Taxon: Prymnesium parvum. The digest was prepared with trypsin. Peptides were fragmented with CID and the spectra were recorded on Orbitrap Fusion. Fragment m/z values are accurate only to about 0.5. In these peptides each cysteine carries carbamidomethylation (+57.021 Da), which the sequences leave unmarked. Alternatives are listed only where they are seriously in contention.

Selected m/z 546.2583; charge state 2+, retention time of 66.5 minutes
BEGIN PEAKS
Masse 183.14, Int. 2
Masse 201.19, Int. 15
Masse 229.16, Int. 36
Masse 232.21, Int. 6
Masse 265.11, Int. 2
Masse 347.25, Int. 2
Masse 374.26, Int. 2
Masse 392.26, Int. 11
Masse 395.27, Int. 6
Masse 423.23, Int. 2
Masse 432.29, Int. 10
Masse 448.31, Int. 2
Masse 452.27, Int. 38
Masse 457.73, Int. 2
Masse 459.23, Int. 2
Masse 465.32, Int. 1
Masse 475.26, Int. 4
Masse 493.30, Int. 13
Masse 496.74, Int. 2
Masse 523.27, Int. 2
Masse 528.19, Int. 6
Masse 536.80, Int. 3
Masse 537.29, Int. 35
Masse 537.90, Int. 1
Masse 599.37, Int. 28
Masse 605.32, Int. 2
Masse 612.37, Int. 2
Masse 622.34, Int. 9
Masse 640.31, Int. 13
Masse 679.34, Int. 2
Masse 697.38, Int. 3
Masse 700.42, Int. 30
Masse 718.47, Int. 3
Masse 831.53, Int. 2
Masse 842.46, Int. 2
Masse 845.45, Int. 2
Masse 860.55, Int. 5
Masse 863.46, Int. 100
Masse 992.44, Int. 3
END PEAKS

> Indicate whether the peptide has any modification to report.
None.

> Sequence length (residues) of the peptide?
Its length is 9 residues.

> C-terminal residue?
Arginine, written R.

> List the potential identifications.
VEYTFGYGR (confident, 99%)

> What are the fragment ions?
232.21,y2
395.27,y3
452.27,y4
599.37,y5
700.42,y6
863.46,y7
432.29,y7(2+)
992.44,y8
229.16,b2
392.26,b3
493.30,b4
640.31,b5
697.38,b6
860.55,b7
845.45,y7-H2O
423.23,y7-H2O(2+)
374.26,b3-H2O
475.26,b4-H2O
622.34,b5-H2O
679.34,b6-H2O
842.46,b7-H2O
201.19,a2
612.37,a5
537.29,parent-H2O(2+)

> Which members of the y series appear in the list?
y2, y3, y4, y5, y6, y7 and y8.

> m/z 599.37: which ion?
You are looking at y5 at m/z 599.37, which corresponds to the last 5 residues (FGYGR), charge 1+.